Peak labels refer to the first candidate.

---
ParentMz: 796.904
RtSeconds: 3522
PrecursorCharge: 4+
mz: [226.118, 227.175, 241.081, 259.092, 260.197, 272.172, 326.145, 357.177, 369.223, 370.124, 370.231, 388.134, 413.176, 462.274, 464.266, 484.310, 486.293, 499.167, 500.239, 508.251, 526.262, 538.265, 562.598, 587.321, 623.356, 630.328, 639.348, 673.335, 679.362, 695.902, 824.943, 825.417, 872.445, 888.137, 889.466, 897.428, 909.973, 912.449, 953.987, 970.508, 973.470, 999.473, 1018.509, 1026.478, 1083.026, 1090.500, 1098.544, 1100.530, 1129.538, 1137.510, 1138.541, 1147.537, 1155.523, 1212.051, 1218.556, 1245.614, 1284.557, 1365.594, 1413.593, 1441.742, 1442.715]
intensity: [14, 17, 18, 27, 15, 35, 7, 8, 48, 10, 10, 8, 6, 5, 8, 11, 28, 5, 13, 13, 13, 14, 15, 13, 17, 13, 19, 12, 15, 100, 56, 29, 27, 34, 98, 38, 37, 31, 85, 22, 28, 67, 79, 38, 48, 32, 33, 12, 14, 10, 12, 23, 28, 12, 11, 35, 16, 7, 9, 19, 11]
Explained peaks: 227.175 b2 | 260.197 y2 | 484.310 b4 | 486.293 y4 | 500.239 y9^2+ | 623.356 y5 | 825.417 y7 | 872.445 b15^2+ | 912.449 y8 | 970.508 b17^2+ | 999.473 y9 | 1098.544 y10 | 1245.614 y11 | 1441.742 y13
Call: ILKEMCDADQVQLKQPVFVSSSDHPELK (confidence 90%)
Modified residues: none
Elemental formula: C139H226N36O45S2
Cleavages seen: 11 of 27
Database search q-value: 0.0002
Neutral mass: 3183.587 Da
Residues whose order the peaks leave open: K3-E4, M5-Q15, P16-V17, S22-D23, P25-E26, L27-K28

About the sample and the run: Source species: Mus musculus. Recorded for this sample: material: nuclear extract; extract: GFP-trap immunoprecipitate. Proteins were digested with trypsin. Mass spectrometer Q Exactive HF-X, fragmentation HCD.